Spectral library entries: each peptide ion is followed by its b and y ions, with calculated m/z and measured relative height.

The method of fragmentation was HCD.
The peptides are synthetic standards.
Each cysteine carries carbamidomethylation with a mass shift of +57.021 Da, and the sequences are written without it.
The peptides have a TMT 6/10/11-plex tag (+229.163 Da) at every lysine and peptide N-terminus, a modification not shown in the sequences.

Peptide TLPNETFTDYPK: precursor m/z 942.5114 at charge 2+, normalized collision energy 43
331.218/100 <b1+>,
376.276/33 <y1+>,
444.302/44 <b2+>,
473.328/79 <y2+>,
636.392/26 <y3+>,
655.398/5 <b4+>,
751.419/3 <y4+>,
784.440/8 <b5+>,
852.466/3 <y5+>,
885.488/5 <b6+>,
999.535/2 <y6+>,
1032.556/2 <b7+>,
1248.631/5 <b9+>,
1440.721/1 <y10+>

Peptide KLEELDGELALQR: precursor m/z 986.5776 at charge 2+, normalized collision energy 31
175.119/24 <y1+>,
303.178/4 <y2+>,
416.262/4 <y3+>,
487.299/5 <y4+>,
587.428/21 <b1+>,
593.858/7 <b6++>,
600.383/19 <y5+>,
686.890/10 <b8++>,
700.512/7 <b2+>,
743.432/15 <b9++>,
778.950/23 <b10++>,
786.447/100 <y7+>,
829.555/9 <b3+>,
835.492/7 <b11++>,
899.522/9 <b12++>,
901.474/7 <y8+>,
958.597/15 <b4+>,
1014.558/12 <y9+>,
1071.681/5 <b5+>,
1143.600/10 <y10+>,
1186.708/77 <b6+>,
1243.730/2 <b7+>,
1272.643/8 <y11+>,
1372.772/11 <b8+>,
1385.727/16 <y12+>,
1485.856/6 <b9+>,
1556.894/6 <b10+>,
1669.978/3 <b11+>,
1798.036/6 <b12+>

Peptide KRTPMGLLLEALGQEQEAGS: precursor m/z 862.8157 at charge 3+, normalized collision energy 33
106.050/2 <y1+>,
163.071/6 <y2+>,
234.108/3 <y3+>,
363.151/3 <y4+>,
422.792/2 <b3++>,
491.210/3 <y5+>,
587.428/2 <b1+>,
621.891/9 <b7++>,
678.434/18 <b8++>,
734.976/22 <b9++>,
799.497/64 <b10++>,
805.332/2 <y8+>,
835.015/100 <b11++>,
891.557/81 <b12++>,
920.068/43 <b13++>,
984.097/49 <b14++>,
1048.619/47 <b15++>,
1112.648/19 <b16++>,
1177.169/10 <b17++>

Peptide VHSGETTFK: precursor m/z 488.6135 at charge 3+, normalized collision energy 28
233.652/7 <b2++>,
262.176/7 <y2++>,
277.168/11 <b3++>,
305.679/18 <b4++>,
312.700/8 <y3++>,
370.200/74 <b5++>,
376.276/76 <y1+>,
420.724/41 <b6++>,
466.298/32 <b2+>,
471.248/17 <b7++>,
523.344/100 <y2+>,
553.330/7 <b3+>,
610.351/8 <b4+>,
624.392/57 <y3+>,
725.440/29 <y4+>,
739.394/18 <b5+>,
840.441/4 <b6+>,
854.482/5 <y5+>,
911.504/6 <y6+>

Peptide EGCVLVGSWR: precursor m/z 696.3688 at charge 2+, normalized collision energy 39
175.119/100 <y1+>,
359.213/48 <b1+>,
361.198/18 <y2+>,
416.234/20 <b2+>,
448.230/4 <y3+>,
505.252/24 <y4+>,
576.265/68 <b3+>,
604.320/18 <y5+>,
675.333/90 <b4+>,
717.404/14 <y6+>,
788.417/86 <b5+>,
816.473/18 <y7+>,
887.486/36 <b6+>,
944.507/24 <b7+>,
976.503/8 <y8+>,
1031.539/14 <b8+>,
1033.525/42 <y9+>